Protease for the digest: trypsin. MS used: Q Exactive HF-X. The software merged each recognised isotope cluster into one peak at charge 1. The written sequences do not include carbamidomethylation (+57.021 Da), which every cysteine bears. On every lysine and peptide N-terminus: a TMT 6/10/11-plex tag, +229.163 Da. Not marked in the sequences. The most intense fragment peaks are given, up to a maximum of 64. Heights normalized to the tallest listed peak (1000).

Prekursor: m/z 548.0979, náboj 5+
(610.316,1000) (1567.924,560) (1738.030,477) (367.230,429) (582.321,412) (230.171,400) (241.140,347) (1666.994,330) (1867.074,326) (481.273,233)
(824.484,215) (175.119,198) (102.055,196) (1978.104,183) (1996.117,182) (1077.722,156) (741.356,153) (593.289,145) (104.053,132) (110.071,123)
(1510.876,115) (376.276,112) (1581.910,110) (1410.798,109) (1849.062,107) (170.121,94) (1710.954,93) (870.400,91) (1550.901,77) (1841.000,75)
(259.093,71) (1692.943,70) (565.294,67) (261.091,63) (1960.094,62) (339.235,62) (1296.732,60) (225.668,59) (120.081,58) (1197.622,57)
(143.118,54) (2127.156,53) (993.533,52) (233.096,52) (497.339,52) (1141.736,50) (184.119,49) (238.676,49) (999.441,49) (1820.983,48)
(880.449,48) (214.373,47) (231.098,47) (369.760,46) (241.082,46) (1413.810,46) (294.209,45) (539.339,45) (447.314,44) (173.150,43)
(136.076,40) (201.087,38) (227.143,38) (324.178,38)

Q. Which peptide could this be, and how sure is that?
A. HNEMEEAVGTIKDKYER 99%

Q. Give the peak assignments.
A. 102.055 = immonium E, 104.053 = immonium M, 110.071 = immonium H, 136.076 = immonium Y, 175.119 = y1, 184.119 = b1²⁺, 201.087 = internal EA, 230.171 = whole tag, 231.098 = internal EE-CO, 233.096 = internal EM-CO, 241.082 = internal EE-H2O, 241.140 = b2²⁺, 259.093 = internal EE, 261.091 = internal EM, 339.235 = a1, 367.230 = b1, 481.273 = b2, 582.321 = a3, 593.289 = b3-NH3, 610.316 = b3, 741.356 = b4, 824.484 = y4, 870.400 = b5, 999.441 = b6, 1550.901 = y9-NH3, 1567.924 = y9, 1666.994 = y10, 1738.030 = y11, 1849.062 = y12-H2O, 1867.074 = y12, 1978.104 = y13-H2O, 1996.117 = y13, 2127.156 = y14